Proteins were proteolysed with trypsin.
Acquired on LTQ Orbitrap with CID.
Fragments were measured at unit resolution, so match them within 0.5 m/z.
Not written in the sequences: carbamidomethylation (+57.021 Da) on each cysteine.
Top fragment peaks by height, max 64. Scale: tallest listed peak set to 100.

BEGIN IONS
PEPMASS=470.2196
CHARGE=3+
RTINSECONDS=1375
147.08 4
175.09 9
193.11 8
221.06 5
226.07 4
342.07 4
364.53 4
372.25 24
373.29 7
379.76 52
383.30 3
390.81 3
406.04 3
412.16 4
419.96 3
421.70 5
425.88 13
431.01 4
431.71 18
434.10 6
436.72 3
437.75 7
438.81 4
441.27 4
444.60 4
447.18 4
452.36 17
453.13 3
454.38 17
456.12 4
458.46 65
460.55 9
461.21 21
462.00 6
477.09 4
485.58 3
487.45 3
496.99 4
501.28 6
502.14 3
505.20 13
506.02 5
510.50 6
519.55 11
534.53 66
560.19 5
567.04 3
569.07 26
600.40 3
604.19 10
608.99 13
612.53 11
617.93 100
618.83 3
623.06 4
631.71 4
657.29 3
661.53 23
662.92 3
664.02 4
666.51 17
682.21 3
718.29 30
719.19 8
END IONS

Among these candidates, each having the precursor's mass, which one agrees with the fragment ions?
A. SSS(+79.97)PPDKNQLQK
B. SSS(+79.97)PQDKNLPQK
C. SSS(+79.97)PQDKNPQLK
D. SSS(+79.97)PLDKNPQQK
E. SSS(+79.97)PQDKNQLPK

The answer is B.

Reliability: 99%
Labelled peaks:
- b2, 175.09
- b3, 342.07
- y3, 372.25
- y3 isotope, 373.29
- y10-H3PO4 3+, 379.76
- b9 2+, 519.55
- y9 2+, 534.53
- b5, 567.04
- y10-H3PO4 2+, 569.07
- y10-H2O 2+, 608.99
- y11-H3PO4 2+, 612.53
- y10 2+, 617.93
- y11 2+, 661.53
- b6, 682.21